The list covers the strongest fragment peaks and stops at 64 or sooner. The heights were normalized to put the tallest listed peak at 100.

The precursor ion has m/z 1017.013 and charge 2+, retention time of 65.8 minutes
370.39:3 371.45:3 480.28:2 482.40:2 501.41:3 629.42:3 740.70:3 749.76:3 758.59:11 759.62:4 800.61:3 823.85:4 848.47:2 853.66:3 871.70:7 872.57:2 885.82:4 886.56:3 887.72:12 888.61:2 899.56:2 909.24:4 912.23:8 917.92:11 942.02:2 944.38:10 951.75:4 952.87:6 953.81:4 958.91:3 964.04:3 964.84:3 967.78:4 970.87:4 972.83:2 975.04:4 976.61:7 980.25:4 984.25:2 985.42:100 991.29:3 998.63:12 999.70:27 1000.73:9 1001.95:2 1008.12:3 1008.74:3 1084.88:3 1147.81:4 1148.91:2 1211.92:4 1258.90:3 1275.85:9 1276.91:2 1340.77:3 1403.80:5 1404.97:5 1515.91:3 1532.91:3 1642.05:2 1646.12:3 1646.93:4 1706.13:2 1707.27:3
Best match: AQKD(+57.02)EEKM(+15.99)EIQEIQLK
Certainty: 40%
Not ruled out: (+57.02)-AQKDEEKM(+15.99)EIQEIQLK (25%); AQKDE(+57.02)EKM(+15.99)EIQEIQLK (10%)
These differ only in where the modification sits.
Precursor neutral mass: 2032.011 Da
Annotation for the first candidate: b14^2+ at 887.72, y14^2+ at 917.92, y6 or b6 at 758.59, b15^2+ at 944.38, y10 at 1275.85, y8 at 1000.73, y7 at 871.70, y11 at 1404.97, b11 at 1403.80, y9 at 1147.81, b5 at 629.42, precursor-18^2+ at 1008.12, y3-18 at 370.39, y4 at 501.41, b7 at 886.56, b12 at 1532.91, y7 13C at 872.57, b4-18 at 482.40, y9 13C at 1148.91, y13 at 1706.13, y10 13C at 1276.91

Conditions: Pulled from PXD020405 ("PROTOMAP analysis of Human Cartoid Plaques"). Source organism: Homo sapiens. Conditions of this sample: material: carotid atherosclerotic plaque tissue; clinical group: carotid atherosclerosis; method: SDS-PAGE in-gel tryptic digest, label-free LC-MS/MS; fraction: gel band 14. The peptides result from digestion with trypsin. Fragmentation method: CID. Low-resolution MS/MS; allow 0.5 m/z on fragment masses.